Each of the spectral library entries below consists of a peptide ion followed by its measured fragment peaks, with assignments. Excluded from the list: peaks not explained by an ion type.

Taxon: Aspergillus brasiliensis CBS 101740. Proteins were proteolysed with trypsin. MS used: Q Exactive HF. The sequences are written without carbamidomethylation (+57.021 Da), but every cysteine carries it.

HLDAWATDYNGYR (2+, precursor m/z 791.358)
ion 110.071: 970 = immonium H
ion 136.076: 41 = immonium Y
ion 159.093: 31 = immonium W
ion 175.120: 99 = y1
ion 223.155: 999 = a2
ion 251.149: 999 = b2
ion 348.165: 308 = b3-H2O
ion 366.177: 294 = b3
ion 378.173: 34 = y3-NH3
ion 395.200: 43 = y3
ion 437.214: 217 = b4
ion 509.245: 45 = y4
ion 595.300: 100 = a5
ion 623.294: 129 = b5
ion 672.309: 411 = y5
ion 694.331: 83 = b6
ion 782.849: 87 = parent-NH3++
ion 787.333: 66 = y6
ion 888.387: 190 = y7
ion 910.398: 43 = b8
ion 959.422: 467 = y8
ion 1145.493: 333 = y9
ion 1216.536: 398 = y10
ion 1314.543: 50 = y11-NH3
ion 1331.563: 985 = y11
ion 1444.631: 310 = y12
Certainty: 99%

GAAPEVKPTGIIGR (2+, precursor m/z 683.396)
ion 129.066: 105 = b2
ion 175.119: 149 = y1
ion 200.103: 112 = b3
ion 227.102: 356 = PE internal
ion 326.171: 207 = PEV internal
ion 454.266: 93 = PEVK internal
ion 583.847: 723 = y11++
ion 619.366: 187 = y12++
ion 713.429: 999 = y7
ion 841.522: 328 = y8
ion 940.585: 168 = y9
Certainty: 99%

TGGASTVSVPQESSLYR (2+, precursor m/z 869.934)
ion 175.119: 66 = y1
ion 216.098: 164 = b3
ion 287.135: 49 = b4
ion 356.157: 62 = b5-H2O
ion 979.483: 999 = y8
ion 1078.563: 114 = y9
ion 1165.590: 431 = y10
ion 1264.653: 131 = y11
ion 1365.694: 93 = y12
ion 1452.719: 99 = y13
Certainty: 99%